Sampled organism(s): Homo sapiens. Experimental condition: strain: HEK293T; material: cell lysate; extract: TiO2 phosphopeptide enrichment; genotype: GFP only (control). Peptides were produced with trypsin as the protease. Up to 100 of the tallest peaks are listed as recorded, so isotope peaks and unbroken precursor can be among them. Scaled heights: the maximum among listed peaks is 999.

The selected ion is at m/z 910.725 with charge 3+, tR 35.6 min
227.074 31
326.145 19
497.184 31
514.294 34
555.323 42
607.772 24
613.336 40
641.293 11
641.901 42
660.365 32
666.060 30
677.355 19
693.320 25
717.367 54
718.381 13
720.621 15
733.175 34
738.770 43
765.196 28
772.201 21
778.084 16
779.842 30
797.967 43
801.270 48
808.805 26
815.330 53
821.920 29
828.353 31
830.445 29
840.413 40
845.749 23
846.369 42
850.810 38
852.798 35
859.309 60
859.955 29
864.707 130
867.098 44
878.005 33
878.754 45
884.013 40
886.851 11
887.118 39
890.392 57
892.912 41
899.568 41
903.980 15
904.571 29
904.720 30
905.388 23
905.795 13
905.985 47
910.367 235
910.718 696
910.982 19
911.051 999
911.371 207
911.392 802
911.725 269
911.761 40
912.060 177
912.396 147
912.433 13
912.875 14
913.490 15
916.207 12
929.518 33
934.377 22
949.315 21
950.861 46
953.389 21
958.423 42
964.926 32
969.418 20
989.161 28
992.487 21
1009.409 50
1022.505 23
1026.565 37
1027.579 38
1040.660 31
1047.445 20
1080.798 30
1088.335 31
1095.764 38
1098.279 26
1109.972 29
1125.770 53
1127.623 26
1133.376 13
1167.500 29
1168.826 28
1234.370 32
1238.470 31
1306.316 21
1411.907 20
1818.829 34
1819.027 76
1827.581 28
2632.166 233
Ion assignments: y9 at 717.367, y10 +L at 830.445, y11 +V at 929.518, y12 +P at 1026.565, y13 +T at 1127.623, y15²⁺ +EP at 677.355, b14²⁺ at 852.798, b16²⁺ +PV at 950.861, b17-H3PO4²⁺ at 958.423, parent-H2O³⁺ at 904.720, parent³⁺ at 910.718, parent³⁺ isotope at 911.051, parent³⁺ 2nd isotope at 911.392, parent³⁺ 3rd isotope at 911.725
Best match: GPPDFS(ph)S(ph)DEEREPTPVLGSGAAAAGR (confidence 0.85)
PTMs: phosphorylation on S6 and phosphorylation on S7 | Monoisotopic mass: 2729.1371 Da | Share of listed intensity explained: 46% | Neutral mass: 2729.153 Da